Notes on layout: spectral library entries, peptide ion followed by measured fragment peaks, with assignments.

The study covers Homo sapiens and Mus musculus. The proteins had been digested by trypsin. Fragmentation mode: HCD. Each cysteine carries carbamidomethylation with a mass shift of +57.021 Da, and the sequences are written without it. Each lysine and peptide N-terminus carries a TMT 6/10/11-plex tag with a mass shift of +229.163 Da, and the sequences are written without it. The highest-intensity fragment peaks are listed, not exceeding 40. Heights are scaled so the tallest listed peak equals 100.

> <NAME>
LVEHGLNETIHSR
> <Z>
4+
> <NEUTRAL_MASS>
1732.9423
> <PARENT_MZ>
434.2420
mz=110.071 int=100 imm H
mz=143.118 int=19 internal-GL-CO
mz=156.077 int=9
mz=158.092 int=9 y1-NH3+
mz=171.113 int=8 internal-GL
mz=175.119 int=48 y1+
mz=195.087 int=9 internal-HG
mz=200.108 int=27 y3++
mz=225.098 int=12 internal-HS
mz=230.170 int=32 intact tag
mz=244.093 int=9 internal-NE
mz=248.181 int=12
mz=262.151 int=54 y2+
mz=315.259 int=15 a1+
mz=338.182 int=39 internal-IHS
mz=340.718 int=7
mz=343.254 int=51 b1+
mz=354.716 int=50 b4++
mz=364.172 int=7
mz=381.199 int=9 y3-H2O+
mz=382.183 int=15 y3-NH3+
mz=383.226 int=89 b5++
mz=399.210 int=93 y3+
mz=414.327 int=8 a2+
mz=425.771 int=17
mz=439.769 int=18 b6++
mz=442.322 int=46 b2+
mz=474.279 int=9
mz=482.791 int=11
mz=496.789 int=46 b7++
mz=502.326 int=7
mz=512.293 int=27 y4+
mz=531.276 int=32
mz=543.370 int=15 a3+
mz=561.310 int=20 b8++
mz=571.365 int=87 b3+
mz=613.340 int=16 y5+
mz=708.422 int=10 b4+
mz=765.442 int=10 b5+
mz=856.425 int=12 y7+
END
Est. probability: 0.99

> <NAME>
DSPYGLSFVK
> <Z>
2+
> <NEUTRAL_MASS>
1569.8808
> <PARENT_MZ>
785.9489
mz=110.071 int=7
mz=188.159 int=7
mz=230.170 int=100 intact tag
mz=248.180 int=15
mz=273.213 int=9
mz=315.259 int=14
mz=343.254 int=19
mz=345.197 int=28 b1+
mz=376.276 int=54 y1+
mz=404.234 int=17 a2+
mz=432.229 int=24 b2+
mz=456.799 int=12
mz=473.328 int=15
mz=475.344 int=18 y2+
mz=501.325 int=7
mz=550.338 int=8
mz=588.432 int=6
mz=600.395 int=8
mz=614.864 int=9
mz=622.409 int=10 y3+
mz=664.344 int=6
mz=692.350 int=8 b4+
mz=701.440 int=8
mz=709.443 int=24 y4+
mz=749.366 int=12 b5+
mz=753.918 int=6
mz=776.938 int=9 p-H2O++
mz=834.453 int=10 a6+
mz=862.450 int=12 b6+
mz=871.536 int=10
mz=879.549 int=14 y6+
mz=949.480 int=12 b7+
mz=1068.557 int=7 a8+
mz=1096.544 int=10 b8+
mz=1139.661 int=14 y8+
mz=1195.624 int=10 b9+
mz=1226.688 int=13 y9+
mz=1228.710 int=12
mz=1412.770 int=10
mz=1413.757 int=25
END
Est. probability: 0.99

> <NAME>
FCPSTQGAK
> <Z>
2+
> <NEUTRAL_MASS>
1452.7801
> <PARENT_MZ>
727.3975
mz=110.071 int=12
mz=149.294 int=7
mz=156.076 int=8
mz=173.149 int=5
mz=175.119 int=6
mz=176.158 int=6
mz=188.159 int=9
mz=198.075 int=4
mz=230.169 int=100 intact tag
mz=235.117 int=8
mz=248.179 int=15
mz=335.134 int=8
mz=349.242 int=25 a1+
mz=376.274 int=27 y1+
mz=377.237 int=37 b1+
mz=446.258 int=5
mz=447.308 int=6 y2+
mz=449.172 int=4
mz=504.333 int=28 y3+
mz=509.272 int=26 a2+
mz=537.268 int=32 b2+
mz=619.870 int=4
mz=630.694 int=4
mz=632.390 int=8 y4+
mz=693.352 int=6 a4+
mz=718.394 int=5 p-H2O++
mz=721.353 int=5 b4+
mz=733.438 int=12 y5+
mz=760.396 int=5
mz=794.404 int=6 a5+
mz=820.475 int=9 y6+
mz=822.397 int=9 b5+
mz=917.522 int=37 y7+
mz=950.469 int=7 b6+
mz=1077.540 int=15 y8+
mz=1078.521 int=10 b8+
mz=1224.612 int=9
mz=1295.649 int=21
mz=1296.657 int=31
mz=1299.658 int=15
END
Est. probability: 0.99

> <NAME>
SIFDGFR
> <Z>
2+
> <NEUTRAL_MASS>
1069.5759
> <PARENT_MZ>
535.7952
mz=112.086 int=6 imm R-NH3
mz=116.070 int=6
mz=120.080 int=24 imm F
mz=120.089 int=5
mz=136.075 int=18
mz=158.091 int=28 y1-NH3+
mz=175.103 int=6
mz=175.118 int=75 y1+
mz=178.301 int=6
mz=190.097 int=4
mz=230.169 int=40 intact tag
mz=235.118 int=5
mz=305.161 int=9 y2-NH3+
mz=317.201 int=21 b1+
mz=321.153 int=8 y5++
mz=349.246 int=6
mz=362.178 int=5 y3-NH3+
mz=377.240 int=13
mz=379.208 int=100 y3+
mz=402.292 int=6 a2+
mz=430.285 int=21 b2+
mz=451.268 int=6
mz=490.324 int=7
mz=526.793 int=6 p-H2O++
mz=577.357 int=10 b3+
mz=592.378 int=6
mz=619.366 int=25
mz=620.368 int=37
mz=686.402 int=4
mz=692.380 int=64 b4+
mz=732.444 int=11
mz=733.450 int=23
mz=749.401 int=34 b5+
mz=754.387 int=5 y6+
mz=841.438 int=13
mz=868.476 int=8 a6+
mz=895.459 int=7
mz=896.471 int=18 b6+
mz=912.482 int=28
mz=913.478 int=55
END
Est. probability: 0.99

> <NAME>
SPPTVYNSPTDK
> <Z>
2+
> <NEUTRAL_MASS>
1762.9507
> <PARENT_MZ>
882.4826
mz=149.291 int=5
mz=173.149 int=8
mz=176.159 int=8
mz=186.153 int=6
mz=230.170 int=100 intact tag
mz=287.191 int=6
mz=289.207 int=26 a1+
mz=296.159 int=11 internal-PPT
mz=298.178 int=5 internal-PTV
mz=317.203 int=49 b1+
mz=323.209 int=4
mz=330.272 int=4
mz=367.235 int=8
mz=376.276 int=61 y1+
mz=377.223 int=5
mz=384.244 int=5
mz=395.228 int=11 internal-PPTV
mz=491.303 int=8 y2+
mz=530.298 int=5
mz=558.293 int=6 internal-PPTVY
mz=584.353 int=4
mz=592.354 int=6 y3+
mz=612.359 int=12 b4+
mz=683.428 int=7 a5+
mz=689.405 int=44 y4+
mz=711.425 int=11 b5+
mz=724.388 int=24 y11++
mz=759.366 int=5
mz=776.436 int=26 y5+
mz=818.450 int=20
mz=865.489 int=5
mz=874.473 int=6
mz=890.483 int=19 y6+
mz=988.528 int=6 b7+
mz=1053.546 int=20 y7+
mz=1072.493 int=9
mz=1152.618 int=5 y8+
mz=1350.718 int=8 y10+
mz=1447.780 int=17 y11+
mz=1448.755 int=8
END
Est. probability: 0.99